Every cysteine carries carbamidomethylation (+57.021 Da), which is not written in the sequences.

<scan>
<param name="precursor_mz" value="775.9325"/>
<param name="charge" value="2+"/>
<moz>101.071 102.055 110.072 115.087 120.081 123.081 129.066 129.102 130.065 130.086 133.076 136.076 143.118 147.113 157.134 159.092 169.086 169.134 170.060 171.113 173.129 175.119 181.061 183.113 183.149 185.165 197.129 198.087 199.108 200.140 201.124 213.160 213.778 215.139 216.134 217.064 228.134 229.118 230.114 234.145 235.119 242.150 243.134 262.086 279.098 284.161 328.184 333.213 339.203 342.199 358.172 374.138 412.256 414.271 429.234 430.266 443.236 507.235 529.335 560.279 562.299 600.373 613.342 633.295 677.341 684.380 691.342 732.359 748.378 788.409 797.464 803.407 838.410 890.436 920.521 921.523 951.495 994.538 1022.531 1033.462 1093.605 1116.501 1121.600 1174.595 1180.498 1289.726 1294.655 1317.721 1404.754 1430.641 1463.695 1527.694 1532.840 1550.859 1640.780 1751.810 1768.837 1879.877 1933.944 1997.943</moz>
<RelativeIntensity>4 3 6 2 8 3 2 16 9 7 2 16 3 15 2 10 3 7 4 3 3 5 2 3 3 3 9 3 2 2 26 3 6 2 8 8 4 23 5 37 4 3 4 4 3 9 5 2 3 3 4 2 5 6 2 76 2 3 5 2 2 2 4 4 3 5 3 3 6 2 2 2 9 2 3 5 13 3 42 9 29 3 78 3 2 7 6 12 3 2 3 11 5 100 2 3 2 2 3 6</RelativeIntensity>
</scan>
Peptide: RIYEEFLAVPVSK, high
PTMs: none; Mass error: +0.0 ppm; Cleavages seen: 9 of 12; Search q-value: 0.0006; Neutral mass: 1549.850 Da
Matched peaks: {"102.06": "E immonium", "120.08": "F immonium", "129.10": "y1-18", "130.09": "y1-17", "136.08": "Y immonium", "143.12": "internal-AV-28", "147.11": "y1", "169.13": "internal-VP-28", "171.11": "internal-AV", "197.13": "internal-VP", "216.13": "y2-18", "234.15": "y2", "284.16": "internal-PVS", "333.21": "y3", "412.26": "y4-18", "430.27": "y4", "529.34": "y5", "562.30": "b4", "600.37": "y6", "691.34": "b5", "838.41": "b6", "951.50": "b7", "994.54": "a8", "1022.53": "b8", "1093.61": "a9", "1121.60": "b9", "1289.73": "a11", "1317.72": "b11", "1404.75": "b12", "1550.86": "parent"}

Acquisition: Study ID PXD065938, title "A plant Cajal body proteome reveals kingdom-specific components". The sample was prepared from Nicotiana benthamiana. Recorded for this sample: material: leaf; extract: streptavidin-enriched biotinylated proteins; treatment: biotin labelling; method: Q Exactive HF, top7; pooled peak list. Cleavage enzyme: trypsin. Fragment peaks have been charge-reduced to 1+ wherever their charge could be determined.